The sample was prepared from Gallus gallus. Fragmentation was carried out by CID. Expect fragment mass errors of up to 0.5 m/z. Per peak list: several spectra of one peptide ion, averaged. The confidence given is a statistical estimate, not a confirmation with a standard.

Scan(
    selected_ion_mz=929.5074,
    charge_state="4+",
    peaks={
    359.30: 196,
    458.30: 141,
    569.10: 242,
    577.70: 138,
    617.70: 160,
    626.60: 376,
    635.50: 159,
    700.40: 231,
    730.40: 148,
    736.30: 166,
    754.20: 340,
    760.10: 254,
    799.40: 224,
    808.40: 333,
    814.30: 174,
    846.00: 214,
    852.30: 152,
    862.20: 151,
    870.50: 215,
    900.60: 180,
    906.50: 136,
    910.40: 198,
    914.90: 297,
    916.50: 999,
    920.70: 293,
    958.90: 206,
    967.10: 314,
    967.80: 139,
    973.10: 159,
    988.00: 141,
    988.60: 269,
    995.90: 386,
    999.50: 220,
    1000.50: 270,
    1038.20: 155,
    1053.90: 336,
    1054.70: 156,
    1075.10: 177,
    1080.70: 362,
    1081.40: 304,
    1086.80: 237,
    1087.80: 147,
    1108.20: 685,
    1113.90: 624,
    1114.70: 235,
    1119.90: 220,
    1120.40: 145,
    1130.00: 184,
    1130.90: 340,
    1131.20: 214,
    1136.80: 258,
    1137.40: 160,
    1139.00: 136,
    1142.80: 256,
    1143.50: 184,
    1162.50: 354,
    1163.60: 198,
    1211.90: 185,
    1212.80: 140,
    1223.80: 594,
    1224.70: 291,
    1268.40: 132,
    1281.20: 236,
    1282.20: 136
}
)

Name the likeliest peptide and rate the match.
1. KSIIDRERRDWLVIPDAAAAYIYEAVNKVSPR: confident, 99%

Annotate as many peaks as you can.
359.30 is y3 | 458.30 is y4 | 635.50 is b10^2+ | 700.40 is y6 | 736.30 is b19^3+ | 754.20 is y21^3+ | 799.40 is y7 | 862.20 is y16^2+ | 870.50 is y8 | 906.50 is b23^3+ or y24^3+ | 973.10 is b25^3+ | 999.50 is y9 | 1053.90 is y27^3+ | 1119.90 is b29^3+ | 1130.90 is y21^2+ | 1139.00 is b20^2+ | 1162.50 is y10 | 1163.60 is y10 isotope | 1223.80 is y22^2+ | 1268.40 is b22-H2O^2+ | 1281.20 is y23^2+

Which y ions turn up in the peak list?
y3, y4, y6, y7, y8, y9, y10, y16, y21, y22, y23 and y27.

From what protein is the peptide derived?
Apovitellenin-1 (P02659), residues 25 to 56.

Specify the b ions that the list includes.
b10, b19, b20, b25 and b29.

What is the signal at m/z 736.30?
mz=736.30; ion=b19^3+; description=the first 19 residues (KSIIDRERRDWLVIPDAAA), charge 3+